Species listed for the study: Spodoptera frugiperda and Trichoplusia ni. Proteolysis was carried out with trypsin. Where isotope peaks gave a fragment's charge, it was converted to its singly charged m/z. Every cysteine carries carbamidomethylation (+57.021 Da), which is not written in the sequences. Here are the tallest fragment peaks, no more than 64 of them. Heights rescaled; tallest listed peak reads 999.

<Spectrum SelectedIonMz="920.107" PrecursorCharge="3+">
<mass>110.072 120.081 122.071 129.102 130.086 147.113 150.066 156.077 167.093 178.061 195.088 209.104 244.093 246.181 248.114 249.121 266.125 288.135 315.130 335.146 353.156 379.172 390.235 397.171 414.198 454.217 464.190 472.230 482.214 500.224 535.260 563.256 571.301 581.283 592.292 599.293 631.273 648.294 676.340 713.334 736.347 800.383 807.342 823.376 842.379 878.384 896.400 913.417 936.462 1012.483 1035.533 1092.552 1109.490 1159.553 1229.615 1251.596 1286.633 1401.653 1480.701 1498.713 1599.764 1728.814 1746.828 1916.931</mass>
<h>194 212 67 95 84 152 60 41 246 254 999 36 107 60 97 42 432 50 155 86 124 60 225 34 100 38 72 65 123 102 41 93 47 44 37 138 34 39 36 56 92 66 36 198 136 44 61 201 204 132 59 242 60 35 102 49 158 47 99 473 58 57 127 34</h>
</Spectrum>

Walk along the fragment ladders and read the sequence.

The precursor at m/z 920.107, charge 3+, has a neutral mass of 2757.299 Da.

y series, reading in from the C-terminus, initial value water plus a proton (19.018):
y1 147.113: +128.095 = K
y2 246.181: +99.068 = V
y4 390.235: +144.054 = tentatively G + S, order unknown
y6 592.292: +202.057 = tentatively D + S, order unknown
y8 736.347: +144.055 = tentatively G + S, order unknown
y9 823.376: +87.029 = S
y10 936.462: +113.086 = L/I
y11 1035.533: +99.071 = V
y12 1092.552: +57.019 = G
y13 1229.615: +137.063 = H
y14 1286.633: +57.018 = G
y15 1401.653: +115.020 = D
y16 1498.713: +97.060 = P
y17 1599.764: +101.051 = T
y18 1746.828: +147.064 = F
y20 1916.931: +170.103 = tentatively A + V, or G + L/I, order unknown
Difference between MH+ and the last y ion: 841.38 = unidentified residues

b series, read from the N-terminus, beginning at a proton (1.007):
b2 195.088: +194.081 = tentatively G + H, order unknown
b3 266.125: +71.037 = A
b4 353.156: +87.031 = S
b5 500.224: +147.068 = F
b6 599.293: +99.069 = V
b7 713.334: +114.041 = N
b8 842.379: +129.045 = E
b9 913.417: +71.038 = A
b10 1012.483: +99.066 = V
b11 1159.553: +147.070 = F

That gives {194.081}ASFVNEAVFTPDGHGVLS{144.055}{202.057}{144.054}VK; these steps do not settle the rest. L stands for leucine or isoleucine, which have the same mass.

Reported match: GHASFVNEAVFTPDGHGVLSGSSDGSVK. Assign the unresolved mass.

Gap 194.081 -> GH (194.080)
Gap 144.055 -> GS (144.053)
Gap 202.057 -> SD (202.059)
Gap 144.054 -> GS (144.053)
Peptide mass: 2757.299 Da (calculated).

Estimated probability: 0.99
Fragment assignments: 195.088 (b2); 1498.713 (y16); 266.125 (b3); 167.093 (a2); 1092.552 (y12); 390.235 (y4); 120.081 (immonium F); 936.462 (y10); 913.417 (b9); 823.376 (y9); 110.072 (immonium H); 1286.633 (y14); 315.130 (internal-NEA); 147.113 (y1); 599.293 (b6); 842.379 (b8); 1012.483 (b10); 1746.828 (y18); 353.156 (b4); 482.214 (b5-H2O); 244.093 (internal-NE); 500.224 (b5); 1229.615 (y13); 414.198 (internal-VNEA); 1480.701 (y16-H2O); 248.114 (b3-H2O); 129.102 (y1-H2O); 563.256 (internal-PDGHGV); 736.347 (y8); 335.146 (b4-H2O); 130.086 (y1-NH3); 464.190 (internal-PDGHG); 800.383 (y17^2); 472.230 (a5); 246.181 (y2); 1035.533 (y11); 1599.764 (y17); 1728.814 (y18-H2O); 713.334 (b7); 288.135 (y6-NH3^2); 571.301 (a6); 1401.653 (y15); 581.283 (b6-H2O); 249.121 (internal-FT); 592.292 (y6); 209.104 (internal-HA); 1159.553 (b11); 1916.931 (y20)